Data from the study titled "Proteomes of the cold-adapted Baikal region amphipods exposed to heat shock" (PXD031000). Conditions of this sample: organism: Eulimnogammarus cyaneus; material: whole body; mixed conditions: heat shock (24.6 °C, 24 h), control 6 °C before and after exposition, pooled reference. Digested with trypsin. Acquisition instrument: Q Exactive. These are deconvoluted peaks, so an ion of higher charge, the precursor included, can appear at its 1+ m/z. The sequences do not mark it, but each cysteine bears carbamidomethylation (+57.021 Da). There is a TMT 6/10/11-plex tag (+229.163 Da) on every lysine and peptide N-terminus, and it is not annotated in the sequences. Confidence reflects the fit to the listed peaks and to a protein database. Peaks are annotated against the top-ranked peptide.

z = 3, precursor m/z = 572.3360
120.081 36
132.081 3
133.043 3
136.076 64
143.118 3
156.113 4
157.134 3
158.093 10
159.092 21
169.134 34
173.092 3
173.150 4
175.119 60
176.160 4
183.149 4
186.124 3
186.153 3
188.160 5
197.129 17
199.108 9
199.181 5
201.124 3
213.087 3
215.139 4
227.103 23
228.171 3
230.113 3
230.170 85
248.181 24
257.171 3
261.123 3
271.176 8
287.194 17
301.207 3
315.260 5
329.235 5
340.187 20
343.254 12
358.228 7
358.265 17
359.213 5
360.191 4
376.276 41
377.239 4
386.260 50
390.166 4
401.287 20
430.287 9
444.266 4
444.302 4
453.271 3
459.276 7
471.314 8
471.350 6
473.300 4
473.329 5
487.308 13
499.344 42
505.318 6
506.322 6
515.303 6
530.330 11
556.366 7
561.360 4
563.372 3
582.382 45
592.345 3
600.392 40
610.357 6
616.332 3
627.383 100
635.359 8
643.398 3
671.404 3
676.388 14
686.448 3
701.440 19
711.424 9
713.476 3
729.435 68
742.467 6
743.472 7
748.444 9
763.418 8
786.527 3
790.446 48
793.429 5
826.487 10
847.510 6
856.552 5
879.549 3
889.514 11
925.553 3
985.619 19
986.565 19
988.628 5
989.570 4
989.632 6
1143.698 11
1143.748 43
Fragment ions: {"175.12": "y1", "401.29": "y3", "530.33": "y4", "627.38": "y5", "790.45": "y6", "889.51": "y7", "986.57": "y8", "287.19": "b1", "386.26": "b2", "499.34": "b3", "600.39": "b4", "729.44": "b5", "826.49": "b6", "925.55": "b7", "158.09": "y1-NH3", "271.18": "y2-NH3", "610.36": "y5-NH3", "582.38": "b4-H2O", "711.42": "b5-H2O", "358.27": "a2", "471.35": "a3", "701.44": "a5", "169.13": "int. PV-CO", "197.13": "int. PV", "199.11": "int. EP-CO", "215.14": "int. LT", "227.10": "int. EP", "261.12": "int. YP", "340.19": "int. PEI", "360.19": "int. PVY", "390.17": "int. YPE", "453.27": "int. PEII", "136.08": "immonium Y", "230.17": "whole tag"}
Call: GVLTEPVYPEIIR [99%]
Mods: only the fixed ones; Elemental formula: C77[13C]4H132N17[15N]O22; Theoretical neutral mass: 1713.9868 Da; Intensity explained: 65%; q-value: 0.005; Precursor neutral mass: 1713.986 Da